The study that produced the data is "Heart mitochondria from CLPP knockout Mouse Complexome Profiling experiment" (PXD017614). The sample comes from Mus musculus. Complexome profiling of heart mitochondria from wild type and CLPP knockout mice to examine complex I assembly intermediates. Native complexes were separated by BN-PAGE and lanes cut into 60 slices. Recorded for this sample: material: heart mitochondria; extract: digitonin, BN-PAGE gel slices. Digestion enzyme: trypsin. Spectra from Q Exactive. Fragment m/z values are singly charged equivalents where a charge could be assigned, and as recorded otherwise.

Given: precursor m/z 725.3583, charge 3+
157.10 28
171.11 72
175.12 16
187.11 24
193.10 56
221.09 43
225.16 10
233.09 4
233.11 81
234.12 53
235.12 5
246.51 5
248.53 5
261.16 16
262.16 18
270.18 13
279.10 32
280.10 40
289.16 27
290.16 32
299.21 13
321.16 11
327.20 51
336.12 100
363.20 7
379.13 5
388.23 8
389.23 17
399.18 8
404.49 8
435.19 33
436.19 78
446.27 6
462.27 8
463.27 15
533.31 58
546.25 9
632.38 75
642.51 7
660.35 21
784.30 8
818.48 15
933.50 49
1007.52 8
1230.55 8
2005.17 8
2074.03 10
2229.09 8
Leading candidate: NFHFVHSSADVDSVVSGTLR [fairly high]
Modified residues: none
Molecular formula: C95H144N28O31
Precursor error: -1.0 ppm
Share of listed intensity explained: 23%
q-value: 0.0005
Order taken from the database: N1-H3, V5-V11, S13-V14, G17-L19
Ions assigned: 175.12 y1 | 234.12 a2 | 399.18 b3 | 446.27 y4 | 533.31 y5 | 546.25 b4 | 632.38 y6 | 818.48 y8 | 933.50 y9